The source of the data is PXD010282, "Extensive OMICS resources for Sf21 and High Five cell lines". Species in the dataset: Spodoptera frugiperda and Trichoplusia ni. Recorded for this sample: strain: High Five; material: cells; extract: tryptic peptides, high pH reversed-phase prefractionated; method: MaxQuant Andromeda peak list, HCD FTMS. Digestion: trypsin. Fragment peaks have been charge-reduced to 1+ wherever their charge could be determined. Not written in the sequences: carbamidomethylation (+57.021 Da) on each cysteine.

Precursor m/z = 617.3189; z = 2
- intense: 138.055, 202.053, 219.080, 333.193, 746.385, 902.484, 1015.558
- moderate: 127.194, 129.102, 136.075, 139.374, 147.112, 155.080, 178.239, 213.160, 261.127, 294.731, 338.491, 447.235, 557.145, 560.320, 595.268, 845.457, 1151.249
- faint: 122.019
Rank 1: AM[Oxidation]LGVADINWK
Probability: 99%
Mods: oxidation on M2; Calculated mass: 1232.6223 Da; Mass error: +0.7 ppm; Bonds covered: 7 of 10; Precursor neutral mass: 1232.623 Da; Order not shown by the fragments: A1-M2, L3-G4, A6-D7
Assigned peaks: 129.10 y1-18, 147.11 y1, 155.08 b2-64, 219.08 b2, 261.13 internal M[Oxidation]L, 333.19 y2, 447.24 y3, 560.32 y4, 746.39 y6, 845.46 y7, 1015.56 y9